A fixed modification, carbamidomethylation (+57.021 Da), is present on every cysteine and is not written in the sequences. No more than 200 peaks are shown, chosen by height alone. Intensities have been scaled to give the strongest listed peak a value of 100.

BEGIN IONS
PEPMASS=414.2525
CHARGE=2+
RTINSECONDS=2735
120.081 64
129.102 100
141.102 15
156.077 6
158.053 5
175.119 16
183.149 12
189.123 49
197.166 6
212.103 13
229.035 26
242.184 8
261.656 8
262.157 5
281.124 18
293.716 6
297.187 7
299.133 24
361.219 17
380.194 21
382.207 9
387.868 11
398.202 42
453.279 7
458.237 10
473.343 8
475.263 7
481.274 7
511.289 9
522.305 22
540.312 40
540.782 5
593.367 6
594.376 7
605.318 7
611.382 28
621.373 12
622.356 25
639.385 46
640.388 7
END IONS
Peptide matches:
#1 KLPNSVLG	0.99
Modifications: none
Formula: C37H66N10O11
Intensity explained: 47%
Bond coverage: 4 of 7
Residues whose order the peaks leave open: K1-L2, P3-N4, L7-G8
Peak annotations: 189.123 = y2, 242.184 = b2, 261.656 = b5-H2O++, 262.157 = b5-H2O++ isotope, 281.124 = int(PNS-H2O), 299.133 = int(PNS), 398.202 = int(PNSV), 453.279 = b4, 511.289 = int(PNSVL), 522.305 = b5-H2O, 540.312 = b5, 611.382 = a6, 621.373 = b6-H2O, 622.356 = b6-NH3, 639.385 = b6, 640.388 = b6 isotope

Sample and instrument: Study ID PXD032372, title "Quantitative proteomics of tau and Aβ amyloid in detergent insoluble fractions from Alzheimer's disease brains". The origin of the sample is Homo sapiens. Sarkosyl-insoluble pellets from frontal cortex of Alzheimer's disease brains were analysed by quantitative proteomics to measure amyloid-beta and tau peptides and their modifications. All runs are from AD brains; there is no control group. Experimental condition: material: frontal cortex; clinical group: Alzheimer's disease. Enzyme: Lys-N. MS/MS on Orbitrap Eclipse, fragmentation by HCD.